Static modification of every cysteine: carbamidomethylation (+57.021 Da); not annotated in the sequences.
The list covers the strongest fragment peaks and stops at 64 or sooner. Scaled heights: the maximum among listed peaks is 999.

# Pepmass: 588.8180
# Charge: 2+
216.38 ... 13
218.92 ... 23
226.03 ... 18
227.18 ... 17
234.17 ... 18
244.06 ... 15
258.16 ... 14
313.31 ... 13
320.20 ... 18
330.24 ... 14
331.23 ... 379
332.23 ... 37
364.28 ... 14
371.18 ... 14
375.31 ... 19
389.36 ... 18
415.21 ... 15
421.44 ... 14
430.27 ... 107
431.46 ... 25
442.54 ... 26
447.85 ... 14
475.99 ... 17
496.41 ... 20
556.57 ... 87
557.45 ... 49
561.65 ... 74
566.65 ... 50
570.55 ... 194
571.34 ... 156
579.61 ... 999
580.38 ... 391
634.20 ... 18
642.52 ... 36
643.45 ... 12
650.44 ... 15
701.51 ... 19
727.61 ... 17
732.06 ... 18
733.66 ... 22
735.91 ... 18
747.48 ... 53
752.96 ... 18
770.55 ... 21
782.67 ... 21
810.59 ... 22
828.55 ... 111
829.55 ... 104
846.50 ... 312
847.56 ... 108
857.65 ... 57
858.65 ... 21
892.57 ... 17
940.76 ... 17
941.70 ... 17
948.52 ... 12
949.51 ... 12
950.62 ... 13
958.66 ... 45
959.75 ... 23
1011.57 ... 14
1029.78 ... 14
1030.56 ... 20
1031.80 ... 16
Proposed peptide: M(+15.99)ATSQVLVPSK, very high, 99%
Modifications: oxidation on M1 | Formula: C50H89N13O17S | Monoisotopic mass: 1175.6220 Da | Error: -0.5 ppm | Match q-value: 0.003 | Residues the ladder does not order: M1-A2, V6-L7, P9-S10
Fragment ions:
y3 331.23
y4 430.27
y4 13C 431.46
parent-H2O++ 579.61
y6 642.52
y6 13C 643.45
b7 747.48
y7 770.55
b8-H2O 828.55
b8 846.50
b8 13C 847.56
y8 857.65
y8 13C 858.65
y9 958.66
y9 13C 959.75
b10 1030.56

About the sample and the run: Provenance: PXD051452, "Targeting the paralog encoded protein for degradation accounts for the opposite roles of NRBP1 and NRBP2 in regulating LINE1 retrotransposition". Sample organism: Homo sapiens. Conditions of this sample: strain: MCF-7; material: cells; extract: immunoprecipitate, in-gel trypsin digest. Protein cleavage by trypsin. Expect fragment mass errors of up to 0.5 m/z.